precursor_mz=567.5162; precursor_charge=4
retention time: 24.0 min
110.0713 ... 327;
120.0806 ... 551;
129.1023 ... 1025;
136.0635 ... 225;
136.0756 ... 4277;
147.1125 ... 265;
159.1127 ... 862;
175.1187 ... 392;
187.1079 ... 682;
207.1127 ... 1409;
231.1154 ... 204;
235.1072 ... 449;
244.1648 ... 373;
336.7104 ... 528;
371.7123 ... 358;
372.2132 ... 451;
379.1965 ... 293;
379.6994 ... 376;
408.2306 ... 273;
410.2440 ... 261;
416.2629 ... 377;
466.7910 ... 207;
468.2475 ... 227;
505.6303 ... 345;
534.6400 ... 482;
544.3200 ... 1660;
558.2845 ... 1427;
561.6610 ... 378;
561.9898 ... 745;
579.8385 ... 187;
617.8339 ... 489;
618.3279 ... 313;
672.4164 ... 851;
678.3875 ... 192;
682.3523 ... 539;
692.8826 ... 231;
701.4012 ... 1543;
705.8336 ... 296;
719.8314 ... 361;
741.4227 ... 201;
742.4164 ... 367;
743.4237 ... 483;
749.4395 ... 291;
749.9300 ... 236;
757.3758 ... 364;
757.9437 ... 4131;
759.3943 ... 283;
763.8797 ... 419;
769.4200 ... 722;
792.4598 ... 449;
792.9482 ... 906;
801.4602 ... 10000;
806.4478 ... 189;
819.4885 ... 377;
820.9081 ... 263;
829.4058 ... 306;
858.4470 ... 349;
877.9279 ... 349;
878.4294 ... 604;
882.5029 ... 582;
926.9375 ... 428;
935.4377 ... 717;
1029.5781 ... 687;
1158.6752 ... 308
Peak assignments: 147.1125 y1; 468.2475 y4; 617.8339 y10²⁺; 682.3523 y11²⁺; 763.8797 y12²⁺; 820.9081 y13²⁺; 877.9279 y14²⁺; 935.4377 y15²⁺; 235.1072 b2; 129.1023 y1-H2O; 187.1079 y2-NH3; 926.9375 y15-NH3²⁺; 207.1127 a2; 136.0756 Imm-Y; 878.4294 y14²⁺+i
Ranked matches:
* YAYDNNYEYRVYGKYTGK (prob. 99%)
Mods: none | Monoisotopic mass: 2266.0331 Da | Precursor error: +1.1 ppm | Explained intensity: 25% | Backbone bonds with an ion: 9 of 17 | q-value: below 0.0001 | Precursor neutral mass: 2266.036 Da | Order not shown by the fragments: Y1-A2, Y9-K14, Y15-G17
Likely interfering peptide: VSLSRPELFKQQLR (3+), giving 175.1187 y1; 416.2629 y3; 544.3200 y4; 672.4164 y5; 769.4200 b7; 882.5029 b8; 1029.5781 b9

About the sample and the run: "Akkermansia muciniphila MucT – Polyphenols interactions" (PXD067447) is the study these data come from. The analysed material came from Akkermansia muciniphila ATCC BAA-835. Recorded for this sample: strain: MucT (ATCC BAA-835); material: cells; medium: basal medium; treatment: vehicle control; time: 12 h. Digestion was done with trypsin. These are HCD spectra acquired on Orbitrap Exploris 480.